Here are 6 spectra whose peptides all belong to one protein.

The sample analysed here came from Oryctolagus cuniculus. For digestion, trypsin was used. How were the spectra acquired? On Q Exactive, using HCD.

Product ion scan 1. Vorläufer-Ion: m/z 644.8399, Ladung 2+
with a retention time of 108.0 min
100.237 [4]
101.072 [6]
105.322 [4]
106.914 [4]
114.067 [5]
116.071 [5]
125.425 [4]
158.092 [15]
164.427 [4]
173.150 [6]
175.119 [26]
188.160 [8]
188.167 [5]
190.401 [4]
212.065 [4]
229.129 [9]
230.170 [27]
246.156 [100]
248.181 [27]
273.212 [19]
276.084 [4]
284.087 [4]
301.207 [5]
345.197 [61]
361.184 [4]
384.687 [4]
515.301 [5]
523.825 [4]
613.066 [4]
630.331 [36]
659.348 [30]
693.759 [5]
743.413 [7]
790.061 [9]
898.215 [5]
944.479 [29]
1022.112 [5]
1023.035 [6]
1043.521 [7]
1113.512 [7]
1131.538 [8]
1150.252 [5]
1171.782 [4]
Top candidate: [TMT6plex]-N[Deamidated]GLDLGQDAR, confident
Ion assignments: y2 = 246.16, b1 = 345.20, b4 = 630.33, y6 = 659.35, y9 = 944.48, cleaved tag = 230.17, y1 = 175.12, y1-17 = 158.09, y2-17 = 229.13, b5 = 743.41, b8 = 1043.52, Imm-Q = 101.07, b3 = 515.30, y3 = 361.18

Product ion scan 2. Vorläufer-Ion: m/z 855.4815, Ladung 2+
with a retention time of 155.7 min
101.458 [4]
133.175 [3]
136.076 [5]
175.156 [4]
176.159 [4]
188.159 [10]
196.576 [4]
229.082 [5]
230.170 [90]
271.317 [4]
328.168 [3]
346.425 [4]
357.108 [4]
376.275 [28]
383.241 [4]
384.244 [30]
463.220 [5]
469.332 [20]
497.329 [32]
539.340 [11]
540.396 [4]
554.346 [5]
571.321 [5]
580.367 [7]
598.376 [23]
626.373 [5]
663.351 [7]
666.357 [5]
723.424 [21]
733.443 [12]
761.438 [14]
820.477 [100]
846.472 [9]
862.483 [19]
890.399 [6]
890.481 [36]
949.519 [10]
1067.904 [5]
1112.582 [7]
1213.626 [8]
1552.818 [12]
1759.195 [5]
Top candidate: [TMT6plex]-PGITYEPPSYK[TMT6plex], confident
Ion assignments: y5 = 820.48, cleaved tag = 230.17, b6 = 890.48, b3 = 497.33, b2 = 384.24, y1 = 376.28, b4 = 598.38, y4 = 723.42, a3 = 469.33, a6 = 862.48, b5 = 761.44, a5 = 733.44, y2 = 539.34, y6 = 949.52, precursor-18(2+) = 846.47, y8 = 1213.63, b4-18 = 580.37, y7 = 1112.58, Imm-Y = 136.08, y3 = 626.37

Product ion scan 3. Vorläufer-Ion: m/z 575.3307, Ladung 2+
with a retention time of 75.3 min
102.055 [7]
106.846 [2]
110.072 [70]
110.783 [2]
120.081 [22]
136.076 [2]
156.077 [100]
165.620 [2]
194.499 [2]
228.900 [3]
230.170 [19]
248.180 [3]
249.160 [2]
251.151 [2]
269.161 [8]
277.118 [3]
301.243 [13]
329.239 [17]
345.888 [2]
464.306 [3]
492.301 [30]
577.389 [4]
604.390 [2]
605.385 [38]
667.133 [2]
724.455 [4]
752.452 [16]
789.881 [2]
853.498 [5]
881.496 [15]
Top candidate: [TMT6plex]-VYLFELH, confident
Ion assignments: y1 = 156.08, Imm-H = 110.07, b3 = 605.39, b2 = 492.30, Imm-F = 120.08, cleaved tag = 230.17, b1 = 329.24, b4 = 752.45, b5 = 881.50, a1 = 301.24, y2 = 269.16, Imm-E = 102.06, a5 = 853.50, a3 = 577.39, a4 = 724.46, int(FE) = 277.12, a2 = 464.31, Imm-Y = 136.08, y2-18 = 251.15

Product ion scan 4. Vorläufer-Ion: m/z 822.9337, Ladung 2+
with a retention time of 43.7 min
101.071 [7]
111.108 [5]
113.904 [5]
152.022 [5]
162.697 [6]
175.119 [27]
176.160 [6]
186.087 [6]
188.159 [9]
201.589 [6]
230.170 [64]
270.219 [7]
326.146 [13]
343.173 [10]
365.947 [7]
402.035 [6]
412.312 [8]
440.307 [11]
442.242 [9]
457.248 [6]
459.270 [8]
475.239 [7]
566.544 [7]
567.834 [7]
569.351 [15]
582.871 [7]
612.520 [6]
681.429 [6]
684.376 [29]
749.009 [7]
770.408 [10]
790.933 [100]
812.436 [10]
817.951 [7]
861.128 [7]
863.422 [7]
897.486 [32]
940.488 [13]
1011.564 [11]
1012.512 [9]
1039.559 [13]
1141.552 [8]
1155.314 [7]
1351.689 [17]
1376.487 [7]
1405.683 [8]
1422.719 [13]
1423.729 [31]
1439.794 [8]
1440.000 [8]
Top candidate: [TMT6plex]-PLEDQQVM[Oxidation]VGQR, confident
Ion assignments: precursor-64(2+) = 790.93, cleaved tag = 230.17, y8-64 = 897.49, b4 = 684.38, y1 = 175.12, b3 = 569.35, b6 = 940.49, b7 = 1039.56, a7 = 1011.56, b2 = 440.31, b5 = 812.44, y3-17 = 343.17, y9-64 = 1012.51, y4-17 = 442.24, y4 = 459.27, a2 = 412.31, Imm-Q = 101.07

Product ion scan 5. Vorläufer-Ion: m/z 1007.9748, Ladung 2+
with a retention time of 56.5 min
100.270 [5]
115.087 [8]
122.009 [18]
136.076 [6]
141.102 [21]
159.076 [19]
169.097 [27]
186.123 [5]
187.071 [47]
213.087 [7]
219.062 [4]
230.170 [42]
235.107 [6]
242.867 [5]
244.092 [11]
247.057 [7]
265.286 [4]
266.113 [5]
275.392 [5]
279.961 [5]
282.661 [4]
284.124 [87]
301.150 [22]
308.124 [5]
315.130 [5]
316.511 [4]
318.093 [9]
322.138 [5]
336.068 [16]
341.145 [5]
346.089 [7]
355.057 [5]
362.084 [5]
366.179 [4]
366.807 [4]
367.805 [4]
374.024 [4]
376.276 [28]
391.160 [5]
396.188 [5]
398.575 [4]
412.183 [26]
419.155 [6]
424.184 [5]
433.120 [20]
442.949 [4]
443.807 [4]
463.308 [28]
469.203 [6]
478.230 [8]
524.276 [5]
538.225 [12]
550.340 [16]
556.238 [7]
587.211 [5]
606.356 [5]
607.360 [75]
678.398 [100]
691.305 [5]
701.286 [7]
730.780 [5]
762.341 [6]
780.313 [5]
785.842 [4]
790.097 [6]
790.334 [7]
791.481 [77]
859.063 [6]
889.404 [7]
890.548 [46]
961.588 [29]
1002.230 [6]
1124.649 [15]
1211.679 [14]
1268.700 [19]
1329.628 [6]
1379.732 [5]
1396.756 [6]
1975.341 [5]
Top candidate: DAC[Methylthio]PADQGSYAVIAGSSK[TMT6plex], confident
Ion assignments: y5 = 678.40, int(PAD) = 284.12, y6 = 791.48, y4 = 607.36, b2 = 187.07, y7 = 890.55, cleaved tag = 230.17, y8 = 961.59, y1 = 376.28, y2 = 463.31, int(PA) = 169.10, int(PADQ) = 412.18, int(PA-28) = 141.10, b4 = 433.12, y11 = 1268.70, a2 = 159.08, y3 = 550.34, b3 = 336.07, y9 = 1124.65, y10 = 1211.68, int(DQ) = 244.09, int(AC[Methylthio]P) = 318.09, int(PADQGS) = 556.24, int(C[Methylthio]P) = 247.06, Imm-Y = 136.08, y12 = 1396.76, int(YA) = 235.11, int(PADQG) = 469.20, int(GSY) = 308.12, int(SYA) = 322.14, y12-17 = 1379.73, int(ADQ) = 315.13, int(C[Methylthio]P-28) = 219.06

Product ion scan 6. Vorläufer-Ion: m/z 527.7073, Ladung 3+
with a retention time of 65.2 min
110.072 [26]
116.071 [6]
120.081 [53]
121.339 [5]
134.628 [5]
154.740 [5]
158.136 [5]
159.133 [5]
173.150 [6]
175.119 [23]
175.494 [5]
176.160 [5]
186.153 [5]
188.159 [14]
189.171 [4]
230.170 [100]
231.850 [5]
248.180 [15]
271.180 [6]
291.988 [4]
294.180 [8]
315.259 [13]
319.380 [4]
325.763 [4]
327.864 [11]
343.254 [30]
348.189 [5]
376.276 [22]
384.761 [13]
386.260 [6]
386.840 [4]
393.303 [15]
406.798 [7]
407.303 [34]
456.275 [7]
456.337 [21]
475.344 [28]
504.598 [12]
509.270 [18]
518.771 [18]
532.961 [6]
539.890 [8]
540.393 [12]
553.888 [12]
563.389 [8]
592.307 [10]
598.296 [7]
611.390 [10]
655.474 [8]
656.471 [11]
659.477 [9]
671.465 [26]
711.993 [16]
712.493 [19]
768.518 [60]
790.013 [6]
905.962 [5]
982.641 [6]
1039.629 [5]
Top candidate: [TMT6plex]-LLK[TMT6plex]PPVVK[TMT6plex], confident
Ion assignments: cleaved tag = 230.17, y5 = 768.52, b3(2+) = 407.30, b1 = 343.25, y2 = 475.34, y4 = 671.47, y1 = 376.28, b2 = 456.34, a1 = 315.26, y5(2+) = 384.76, b6(2+) = 553.89, y6(2+) = 563.39, int(PPV) = 294.18

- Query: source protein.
  Myosin-binding protein C, cardiac-type (MYBPC3, A0A5F9D9Z5).

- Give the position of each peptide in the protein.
  DACPADQGSYAVIAGSSK (70-87), LLKPPVVK (184-191), VYLFELH (220-226), PLEDQQVMVGQR (460-471), PGITYEPPSYK (1139-1149), NGLDLGQDAR (1193-1202).

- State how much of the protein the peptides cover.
  Sequence coverage: 66/1250 residues, 5%.